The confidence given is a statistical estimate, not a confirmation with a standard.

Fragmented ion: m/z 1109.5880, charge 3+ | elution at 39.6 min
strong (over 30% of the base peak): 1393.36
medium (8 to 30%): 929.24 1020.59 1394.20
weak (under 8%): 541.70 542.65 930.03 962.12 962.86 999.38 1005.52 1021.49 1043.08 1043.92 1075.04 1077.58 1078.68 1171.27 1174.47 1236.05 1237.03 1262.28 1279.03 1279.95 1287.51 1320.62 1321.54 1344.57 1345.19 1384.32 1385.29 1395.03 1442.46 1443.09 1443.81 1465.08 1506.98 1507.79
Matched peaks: 1020.59 is y19^2, 1171.27 is y22^2 +STI, 1236.05 is y23^2 +E, 1279.03 is y24^2 +S, 1393.36 is y26^2 +PM, 929.24 is y26^3, 1043.08 is y29^3 +IEV, 1506.98 is b28^2, 1384.32 is y26-H2O^2, 1262.28 is b24-H2O^2
Call: SLIEVPMSESTIPHKVIGSFC[+57.0215]GGNVMLKPAK
Certainty: 0.90
Modifications: carbamidomethylation on C21
Mass error: +5.6 ppm
Species: Trichococcus patagoniensis
Neutral mass: 3325.742 Da

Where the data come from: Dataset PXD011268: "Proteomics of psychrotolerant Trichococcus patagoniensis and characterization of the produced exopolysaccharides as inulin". Origin (species): Trichococcus patagoniensis. Conditions of this sample: strain: DSM 18806T; material: cells; treatment: growth at 0 °C; extract: French press lysate, in-gel tryptic digest; fraction: gel slice d. Enzymatic digestion was performed using trypsin. Instrument and fragmentation method: LTQ Orbitrap, CID. Fragment masses are of low resolution, good to about 0.5 m/z.